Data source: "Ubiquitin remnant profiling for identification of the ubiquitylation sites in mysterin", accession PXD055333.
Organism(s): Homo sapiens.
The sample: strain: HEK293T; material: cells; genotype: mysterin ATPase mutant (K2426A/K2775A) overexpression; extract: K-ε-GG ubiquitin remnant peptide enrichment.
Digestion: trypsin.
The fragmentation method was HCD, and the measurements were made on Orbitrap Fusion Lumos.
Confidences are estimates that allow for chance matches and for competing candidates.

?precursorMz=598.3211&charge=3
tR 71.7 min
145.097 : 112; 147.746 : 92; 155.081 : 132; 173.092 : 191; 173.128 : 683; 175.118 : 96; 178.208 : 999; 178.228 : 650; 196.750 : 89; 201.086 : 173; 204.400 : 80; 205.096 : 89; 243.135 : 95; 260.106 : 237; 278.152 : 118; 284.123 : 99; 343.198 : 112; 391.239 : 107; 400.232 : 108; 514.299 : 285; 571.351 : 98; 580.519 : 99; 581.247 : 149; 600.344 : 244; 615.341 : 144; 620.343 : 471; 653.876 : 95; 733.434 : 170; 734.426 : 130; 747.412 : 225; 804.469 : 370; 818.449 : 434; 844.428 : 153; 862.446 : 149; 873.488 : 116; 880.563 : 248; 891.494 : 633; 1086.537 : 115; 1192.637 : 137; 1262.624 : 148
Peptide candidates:
1. ATEGK(gg)TSLSALTQLMK (confidence 99%)
PTMs: a diglycine remnant of ubiquitin on K5 | Mass error: +0.8 ppm | Bond coverage: 8 of 15 | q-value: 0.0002 | From protein: Syntaxin-binding protein 3 (STXBP3, O00186) | Order taken from the database: A1-T2, E3-K5, T6-L8, T12-Q13, M15-K16
Ion assignments:
278.152 y(2)
391.239 y(3)
620.343 y(5)
733.434 y(6)
804.469 y(7)
891.494 y(8)
1192.637 y(11)
173.092 b(2)
873.488 y(8)-H2O
155.081 b(2)-H2O
284.123 b(3)-H2O
145.097 a(2)
343.198 internal LTQ